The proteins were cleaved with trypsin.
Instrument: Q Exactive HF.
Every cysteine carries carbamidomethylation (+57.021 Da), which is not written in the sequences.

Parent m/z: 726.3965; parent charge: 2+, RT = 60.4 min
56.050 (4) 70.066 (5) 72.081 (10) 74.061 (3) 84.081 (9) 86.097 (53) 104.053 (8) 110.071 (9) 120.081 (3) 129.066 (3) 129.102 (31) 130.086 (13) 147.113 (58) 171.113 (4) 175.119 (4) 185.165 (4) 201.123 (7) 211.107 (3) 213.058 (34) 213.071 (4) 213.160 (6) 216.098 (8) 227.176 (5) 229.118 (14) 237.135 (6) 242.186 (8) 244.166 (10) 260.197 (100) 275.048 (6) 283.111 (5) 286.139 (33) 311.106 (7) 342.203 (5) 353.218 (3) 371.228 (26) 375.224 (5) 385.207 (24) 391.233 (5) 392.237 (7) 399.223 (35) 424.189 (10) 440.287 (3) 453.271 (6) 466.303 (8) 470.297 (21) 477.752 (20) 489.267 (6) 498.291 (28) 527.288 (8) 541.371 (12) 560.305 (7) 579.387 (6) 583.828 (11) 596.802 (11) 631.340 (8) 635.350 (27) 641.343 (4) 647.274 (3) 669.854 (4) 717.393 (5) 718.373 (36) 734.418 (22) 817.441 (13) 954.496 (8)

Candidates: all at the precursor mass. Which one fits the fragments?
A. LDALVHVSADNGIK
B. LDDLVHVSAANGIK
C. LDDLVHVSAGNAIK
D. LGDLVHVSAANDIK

Answer: D

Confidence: very strong, 99%
Interpreted peaks:
72.081 → V immonium
84.081 → K-NH3 immonium
86.097 → L/I immonium
110.071 → H immonium
129.102 → y1-H2O
130.086 → y1-NH3
147.113 → y1
171.113 → b2
185.165 → LV-CO internal
201.123 → DL-CO internal
213.160 → LV internal
229.118 → DL internal
237.135 → VH internal
242.186 → y2-H2O
260.197 → y2
286.139 → b3
371.228 → a4
375.224 → y3
385.207 → GDLV internal
399.223 → b4
470.297 → a5
477.752 → y9^2
489.267 → y4
498.291 → b5
527.288 → y10^2
560.305 → y5
583.828 → y11^2
596.802 → b12^2
631.340 → y6
635.350 → b6
641.343 → y12^2
669.854 → y13^2
717.393 → p-H2O^2
718.373 → y7
734.418 → b7
817.441 → y8
954.496 → y9